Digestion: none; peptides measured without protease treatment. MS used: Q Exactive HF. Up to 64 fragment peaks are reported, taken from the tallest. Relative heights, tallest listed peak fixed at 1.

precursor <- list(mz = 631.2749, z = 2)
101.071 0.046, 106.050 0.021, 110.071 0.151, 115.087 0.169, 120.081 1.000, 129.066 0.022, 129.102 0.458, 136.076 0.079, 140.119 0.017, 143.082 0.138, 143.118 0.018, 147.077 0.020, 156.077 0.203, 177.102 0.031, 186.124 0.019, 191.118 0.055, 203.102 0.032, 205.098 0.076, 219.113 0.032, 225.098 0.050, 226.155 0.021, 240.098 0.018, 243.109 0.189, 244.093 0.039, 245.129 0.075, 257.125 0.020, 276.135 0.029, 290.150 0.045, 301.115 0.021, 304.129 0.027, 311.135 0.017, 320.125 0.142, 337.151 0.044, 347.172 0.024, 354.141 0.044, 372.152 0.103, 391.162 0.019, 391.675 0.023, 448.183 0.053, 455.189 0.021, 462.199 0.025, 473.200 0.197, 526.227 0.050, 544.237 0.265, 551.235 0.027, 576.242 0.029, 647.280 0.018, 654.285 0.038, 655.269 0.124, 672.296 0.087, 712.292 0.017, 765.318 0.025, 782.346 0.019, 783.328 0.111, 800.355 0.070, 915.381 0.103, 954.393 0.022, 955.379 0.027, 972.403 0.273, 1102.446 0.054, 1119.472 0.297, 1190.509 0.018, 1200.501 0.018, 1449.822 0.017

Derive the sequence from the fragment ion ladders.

Precursor record: m/z 631.2749 | charge 2+ | neutral mass 1260.535 Da.

y series from the C-terminal end, starting value H2O + H+ (19.018):
y1 156.077: +137.059 = H
y2 243.109: +87.032 = S
y3 372.152: +129.043 = E
y4 473.200: +101.048 = T
y5 544.237: +71.037 = A
y6 672.296: +128.059 = Q
y7 800.355: +128.059 = Q
y8 915.381: +115.026 = D
y9 972.403: +57.022 = G
y10 1119.472: +147.069 = F
y11 1190.509: +71.037 = A
What is left from the last y ion to MH+: 71.03 = A

Series: b; read from: N-terminus; start: a proton (1.007):
b2 143.082: +142.075 = tentatively A + A
b3 290.150: +147.068 = F
b4 347.172: +57.022 = G
b5 462.199: +115.027 = D

The match is AAFGDQQATESH (calculated mass 1260.537 Da).

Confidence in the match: 99%
Fragment annotation:
imm Q	101.071
imm H	110.071
a2	115.087
imm F	120.081
b2	143.082
y1	156.077
internal FG-CO	177.102
internal AF-CO	191.118
internal FG	205.098
internal AF	219.113
y2-H2O	225.098
y2	243.109
internal DQ	244.093
internal QQ	257.125
internal AFG	276.135
b3	290.150
internal GDQ	301.115
internal FGD	320.125
b4	347.172
y3-H2O	354.141
y3	372.152
internal AFGD	391.162
y7-H2O^2+	391.675
internal FGDQ	448.183
y4-H2O	455.189
b5	462.199
y4	473.200
y5-H2O	526.227
y5	544.237
y10-H2O^2+	551.235
y6-H2O	654.285
y6-NH3	655.269
y6	672.296
y7-H2O	782.346
y7-NH3	783.328
y7	800.355
y8	915.381
y9-H2O	954.393
y9-NH3	955.379
y9	972.403
y10-NH3	1102.446
y10	1119.472
y11	1190.509